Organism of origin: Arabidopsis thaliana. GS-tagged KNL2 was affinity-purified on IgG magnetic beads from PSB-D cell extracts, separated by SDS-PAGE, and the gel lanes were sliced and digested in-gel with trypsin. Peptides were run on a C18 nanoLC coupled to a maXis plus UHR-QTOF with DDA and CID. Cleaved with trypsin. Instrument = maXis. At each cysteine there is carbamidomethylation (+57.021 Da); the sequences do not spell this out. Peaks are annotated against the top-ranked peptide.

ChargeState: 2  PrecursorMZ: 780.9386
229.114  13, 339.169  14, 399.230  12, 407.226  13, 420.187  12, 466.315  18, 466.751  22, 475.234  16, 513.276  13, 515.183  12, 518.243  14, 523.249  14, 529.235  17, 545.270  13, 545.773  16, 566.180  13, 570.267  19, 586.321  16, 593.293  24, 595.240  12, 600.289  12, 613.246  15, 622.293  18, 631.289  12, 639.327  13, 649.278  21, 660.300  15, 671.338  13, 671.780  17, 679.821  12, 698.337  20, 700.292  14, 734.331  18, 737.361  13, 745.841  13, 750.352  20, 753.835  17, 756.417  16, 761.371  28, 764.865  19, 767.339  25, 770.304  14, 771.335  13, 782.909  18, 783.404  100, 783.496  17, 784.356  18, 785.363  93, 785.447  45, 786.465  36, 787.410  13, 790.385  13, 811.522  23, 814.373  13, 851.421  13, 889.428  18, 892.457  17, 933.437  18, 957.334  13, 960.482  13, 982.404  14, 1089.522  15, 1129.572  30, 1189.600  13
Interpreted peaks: y_7 = 811.522, b_6 = 622.293, b_7 = 750.352, b_9 = 960.482, b_10 = 1089.522, b_10^2 = 545.270, b_10^2 13C = 545.773
Peptide candidates:
* AVENAHQPIEVILK (0.90)
PTMs: none | Formula: C70H117N19O21 | Calculated mass: 1559.8671 Da | Explained intensity: 10% | Backbone bonds with an ion: 4 of 13 | Neutral mass: 1559.863 Da | Order not shown by the fragments: A1-H6, P8-I9, V11-K14